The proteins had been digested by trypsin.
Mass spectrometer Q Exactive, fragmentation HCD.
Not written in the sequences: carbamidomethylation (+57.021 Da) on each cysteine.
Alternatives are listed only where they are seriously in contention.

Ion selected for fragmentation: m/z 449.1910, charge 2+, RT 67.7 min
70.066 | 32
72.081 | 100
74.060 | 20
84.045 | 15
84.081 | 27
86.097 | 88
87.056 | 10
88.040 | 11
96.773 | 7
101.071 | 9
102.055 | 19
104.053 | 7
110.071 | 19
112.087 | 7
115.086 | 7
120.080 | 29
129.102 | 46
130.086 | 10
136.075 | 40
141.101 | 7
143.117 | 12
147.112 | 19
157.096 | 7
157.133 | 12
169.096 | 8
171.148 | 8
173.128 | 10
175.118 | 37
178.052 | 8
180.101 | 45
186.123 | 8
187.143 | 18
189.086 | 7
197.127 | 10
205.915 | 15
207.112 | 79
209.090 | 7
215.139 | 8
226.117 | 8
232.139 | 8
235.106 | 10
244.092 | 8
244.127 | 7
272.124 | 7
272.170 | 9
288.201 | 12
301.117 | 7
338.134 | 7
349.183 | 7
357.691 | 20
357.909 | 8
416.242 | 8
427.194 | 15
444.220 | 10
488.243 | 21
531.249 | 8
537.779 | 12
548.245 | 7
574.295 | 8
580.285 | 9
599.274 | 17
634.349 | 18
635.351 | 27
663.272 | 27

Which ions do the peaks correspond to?
y_1 +R = 175.118, y_2 +P = 272.170, y_4 +EM[+15.9949] = 548.245, y_5 +D = 663.272, b_2 +SF = 235.106, y_5-CH4SO = 599.274, a_2 = 207.112, Imm-P = 70.066, Imm-E-H2O = 84.045, Imm-D = 88.040, Imm-E = 102.055, Imm-M = 104.053, Imm-R-NH3 = 112.087, Imm-F = 120.080

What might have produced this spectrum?
- SFDEM[+15.9949]PR (secure)

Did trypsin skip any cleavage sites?
Zero missed sites.

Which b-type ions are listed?
b2.